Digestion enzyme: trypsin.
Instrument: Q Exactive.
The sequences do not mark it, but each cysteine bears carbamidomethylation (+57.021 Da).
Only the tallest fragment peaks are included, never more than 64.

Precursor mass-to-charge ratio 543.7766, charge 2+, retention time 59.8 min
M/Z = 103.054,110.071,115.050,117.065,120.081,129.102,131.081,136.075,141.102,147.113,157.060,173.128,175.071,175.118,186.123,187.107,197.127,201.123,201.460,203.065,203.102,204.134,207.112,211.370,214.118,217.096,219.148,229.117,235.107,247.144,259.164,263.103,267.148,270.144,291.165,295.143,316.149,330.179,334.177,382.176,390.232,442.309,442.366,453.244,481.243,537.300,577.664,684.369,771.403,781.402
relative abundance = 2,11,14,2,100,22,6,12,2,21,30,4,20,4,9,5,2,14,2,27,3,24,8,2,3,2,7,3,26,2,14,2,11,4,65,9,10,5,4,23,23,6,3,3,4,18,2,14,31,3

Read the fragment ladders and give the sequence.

The precursor m/z of 543.7766 at charge 2+ translates to a neutral mass of 1085.539 Da.

Here is the y series, read from the C-terminus and starting from water plus a proton (19.018):
y1 147.113: +128.095 = K
y2 204.134: +57.021 = G
y3 291.165: +87.031 = S
y4 390.232: +99.067 = V
y5 537.300: +147.068 = F
y6 684.369: +147.069 = F
y7 771.403: +87.034 = S
Difference between MH+ and the last y ion: 315.14 = unidentified residues

Reading the b ions from the N-terminus, with a proton (1.007) as the start:
b2 203.065: +202.058 = a gap that may be A + M, or D + S (this step gives no order)
b3 316.149: +113.084 = L/I

Result: <202.058>LSFFVSGK, incomplete where a mass is shown. Each L may be isoleucine.

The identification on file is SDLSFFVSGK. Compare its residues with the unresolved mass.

SD weighs 202.059, for the gap of 202.058.
Total: 1085.539 Da calculated, 1085.539 Da from the precursor.

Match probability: 0.99
Matched peaks: 120.081 is immonium F, 129.102 is y1-H2O, 147.113 is y1, 173.128 is int LS-CO, 175.071 is a2, 186.123 is y2-H2O, 187.107 is y2-NH3, 201.123 is int LS, 203.065 is b2, 204.134 is y2, 207.112 is int SF-CO, 217.096 is int SF-H2O, 219.148 is int FV-CO, 229.117 is int DL, 235.107 is int SF, 247.144 is int FV, 267.148 is int FF-CO, 291.165 is y3, 295.143 is int FF, 316.149 is b3, 334.177 is y6-NH3++, 382.176 is int SFF, 390.232 is y4, 481.243 is int SFFV, 537.300 is y5, 684.369 is y6, 771.403 is y7